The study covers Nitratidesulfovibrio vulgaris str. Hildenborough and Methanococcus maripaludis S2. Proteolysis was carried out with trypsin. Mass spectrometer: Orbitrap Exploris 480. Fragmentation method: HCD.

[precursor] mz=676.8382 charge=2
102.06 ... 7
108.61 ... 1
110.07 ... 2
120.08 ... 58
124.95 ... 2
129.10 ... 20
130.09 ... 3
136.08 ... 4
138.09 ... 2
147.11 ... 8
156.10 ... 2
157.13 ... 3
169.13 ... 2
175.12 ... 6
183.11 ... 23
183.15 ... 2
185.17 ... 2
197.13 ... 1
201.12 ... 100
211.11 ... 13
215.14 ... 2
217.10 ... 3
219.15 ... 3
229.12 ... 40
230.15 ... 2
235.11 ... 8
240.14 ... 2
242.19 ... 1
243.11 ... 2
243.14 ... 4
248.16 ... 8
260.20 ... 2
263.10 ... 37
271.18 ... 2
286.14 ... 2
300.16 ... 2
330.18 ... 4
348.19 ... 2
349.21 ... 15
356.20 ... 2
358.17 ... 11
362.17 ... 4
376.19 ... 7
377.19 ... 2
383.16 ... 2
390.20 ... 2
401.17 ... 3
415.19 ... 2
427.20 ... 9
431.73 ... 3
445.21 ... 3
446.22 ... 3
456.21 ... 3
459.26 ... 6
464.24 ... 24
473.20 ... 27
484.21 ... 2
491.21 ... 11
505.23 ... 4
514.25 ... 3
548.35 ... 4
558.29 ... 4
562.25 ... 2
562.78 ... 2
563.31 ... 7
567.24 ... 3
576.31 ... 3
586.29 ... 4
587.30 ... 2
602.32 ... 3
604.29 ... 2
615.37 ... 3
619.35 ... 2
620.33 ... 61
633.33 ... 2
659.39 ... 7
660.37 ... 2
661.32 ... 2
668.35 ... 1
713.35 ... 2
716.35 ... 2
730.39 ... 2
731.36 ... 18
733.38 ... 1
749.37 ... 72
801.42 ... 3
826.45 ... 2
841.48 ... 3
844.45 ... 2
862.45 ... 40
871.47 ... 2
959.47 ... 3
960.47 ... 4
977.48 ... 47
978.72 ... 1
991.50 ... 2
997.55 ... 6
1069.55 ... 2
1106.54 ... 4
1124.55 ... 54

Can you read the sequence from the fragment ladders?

The neutral mass calculated from the precursor m/z 676.8382 and charge 2+ is 1351.662 Da.

y series, C-terminal residue first, counted from water plus a proton (19.018):
y1 147.11: +128.09 = K
y2 248.16: +101.05 = T
y3 349.21: +101.05 = T
y4 464.24: +115.03 = D
y5 563.31: +99.07 = V
y6 620.33: +57.02 = G
y7 749.37: +129.04 = E
y8 862.45: +113.08 = L/I
y9 977.48: +115.03 = D
y10 1124.55: +147.07 = F
From the final y ion to the whole peptide (MH+): 228.12 = maybe D + L/I, or E + V; order not shown

From the N-terminus, the b series, with one proton (1.007) as its origin:
b2 229.12: +228.11 = maybe D + L/I, or E + V, or M + P; order not shown
b3 376.19: +147.07 = F
b4 491.21: +115.02 = D
b5 604.29: +113.08 = L/I

These steps get as far as <gap 228.11>FDLEGVDTTK, leaving the gaps open. Any L could be I.

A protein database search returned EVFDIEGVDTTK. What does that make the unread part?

228.11 = EV (calculated 228.111)
Total: 1351.651 Da calculated, 1351.662 Da from the precursor.

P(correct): 0.99
Fragment annotation: 102.06 a1, 120.08 imm F, 129.10 y1-H2O, 130.09 y1-NH3, 147.11 y1, 201.12 a2, 211.11 b2-H2O, 215.14 internal IE-CO, 229.12 b2, 230.15 y2-H2O, 235.11 internal FD-CO, 243.14 internal IE, 248.16 y2, 263.10 internal FD, 286.14 internal EGV, 300.16 internal IEG, 348.19 a3, 349.21 y3, 358.17 b3-H2O, 362.17 internal VFD, 376.19 b3, 401.17 internal EGVD, 415.19 internal DIEG, 431.73 y8++, 464.24 y4, 473.20 b4-H2O, 491.21 b4, 505.23 internal FDIE, 562.78 y10++, 563.31 y5, 576.31 a5, 586.29 b5-H2O, 602.32 y6-H2O, 604.29 b5, 620.33 y6, 731.36 y7-H2O, 749.37 y7, 844.45 y8-H2O, 862.45 y8, 959.47 y9-H2O, 977.48 y9, 1106.54 y10-H2O, 1124.55 y10